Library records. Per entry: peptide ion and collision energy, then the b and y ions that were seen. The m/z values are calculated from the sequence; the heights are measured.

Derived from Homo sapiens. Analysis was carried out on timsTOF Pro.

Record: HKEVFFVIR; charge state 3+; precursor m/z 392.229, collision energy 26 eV
1. 266.161; 63% <b2>
2. 288.203; 69% <y2>
3. 387.271; 100% <y3>
4. 395.204; 50% <b3>
5. 494.272; 50% <b4>
6. 534.340; 56% <y4>
7. 681.408; 73% <y5>
8. 788.409; 41% <b6>

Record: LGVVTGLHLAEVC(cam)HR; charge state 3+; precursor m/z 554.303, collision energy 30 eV
1. 270.181; 44% <b3>
2. 312.178; 8% <y2>
3. 470.297; 15% <b5>
4. 472.209; 33% <y3>
5. 481.295; 14% <b10(2+)>
6. 511.253; 50% <y8(2+)>
7. 567.795; 39% <y9(2+)>
8. 571.277; 25% <y4>
9. 596.306; 59% <y10(2+)>
10. 646.830; 50% <y11(2+)>
11. 696.364; 100% <y12(2+)>
12. 700.320; 37% <y5>
13. 745.898; 17% <y13(2+)>
14. 771.357; 45% <y6>
15. 774.409; 36% <y14(2+)>
16. 777.462; 9% <b8>
17. 884.441; 28% <y7>
18. 1021.500; 21% <y8>
19. 1191.605; 14% <y10>
20. 1292.653; 4% <y11>

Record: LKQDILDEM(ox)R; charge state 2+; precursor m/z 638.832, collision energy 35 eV
1. 242.186; 70% <b2>
2. 322.154; 71% <y2>
3. 370.245; 37% <b3>
4. 451.197; 100% <y3>
5. 485.272; 24% <b4>
6. 566.224; 65% <y4>
7. 598.356; 24% <b5>
8. 679.308; 88% <y5>
9. 711.440; 52% <b6>
10. 792.392; 28% <y6>
11. 826.467; 26% <b7>
12. 907.419; 81% <y7>
13. 1035.478; 38% <y8>
14. 1163.573; 30% <y9>

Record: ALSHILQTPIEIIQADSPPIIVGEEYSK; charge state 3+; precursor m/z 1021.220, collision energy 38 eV
1. 397.208; 67% <y3>
2. 522.303; 35% <b5>
3. 526.251; 53% <y4>
4. 537.819; 46% <b10(2+)>
5. 602.340; 67% <b11(2+)>
6. 616.332; 19% <y11(2+)>
7. 655.293; 50% <y5>
8. 658.882; 48% <b12(2+)>
9. 712.315; 100% <y6>
10. 715.424; 50% <b13(2+)>
11. 752.880; 61% <y14(2+)>
12. 779.454; 37% <b14(2+)>
13. 811.383; 50% <y7>
14. 814.972; 44% <b15(2+)>
15. 864.494; 33% <b8>
16. 872.486; 54% <b16(2+)>
17. 916.002; 37% <b17(2+)>
18. 924.467; 9% <y8>
19. 994.515; 17% <y18(2+)>
20. 1074.631; 50% <b10>
21. 1175.673; 33% <b22(2+)>
22. 1203.673; 19% <b11>
23. 1231.657; 55% <y11>
24. 1318.689; 25% <y12>
25. 1433.716; 21% <y13>
26. 1504.753; 11% <y14>

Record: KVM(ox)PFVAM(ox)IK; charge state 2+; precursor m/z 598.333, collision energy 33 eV
1. 260.197; 75% <y2>
2. 375.206; 64% <b3>
3. 478.269; 60% <y4>
4. 577.338; 100% <y5>
5. 619.327; 75% <b5>
6. 718.396; 55% <b6>
7. 724.406; 40% <y6>
8. 789.433; 76% <b7>
9. 821.459; 81% <y7>
10. 936.468; 69% <b8>
11. 968.494; 81% <y8>
12. 1067.563; 33% <y9>

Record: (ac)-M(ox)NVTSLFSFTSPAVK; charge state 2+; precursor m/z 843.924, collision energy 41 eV
1. 190.053; 43% <b1>
2. 246.181; 50% <y2>
3. 304.096; 74% <b2>
4. 317.218; 22% <y3>
5. 403.165; 100% <b3>
6. 414.271; 86% <y4>
7. 501.303; 43% <y5>
8. 504.212; 78% <b4>
9. 591.244; 22% <b5>
10. 602.351; 22% <y6>
11. 704.328; 26% <b6>
12. 749.419; 39% <y7>
13. 836.451; 70% <y8>
14. 851.397; 32% <b7>
15. 938.429; 6% <b8>
16. 983.520; 41% <y9>
17. 1096.604; 15% <y10>
18. 1183.636; 23% <y11>
19. 1284.683; 11% <y12>
20. 1383.752; 14% <y13>

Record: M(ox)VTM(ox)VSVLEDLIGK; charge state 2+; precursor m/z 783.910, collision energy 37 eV
1. 317.218; 29% <y3>
2. 430.302; 30% <y4>
3. 495.194; 85% <b4>
4. 594.263; 100% <b5>
5. 674.372; 62% <y6>
6. 681.295; 26% <b6>
7. 787.456; 100% <y7>
8. 973.556; 54% <y9>
9. 1219.660; 27% <y11>
10. 1320.708; 13% <y12>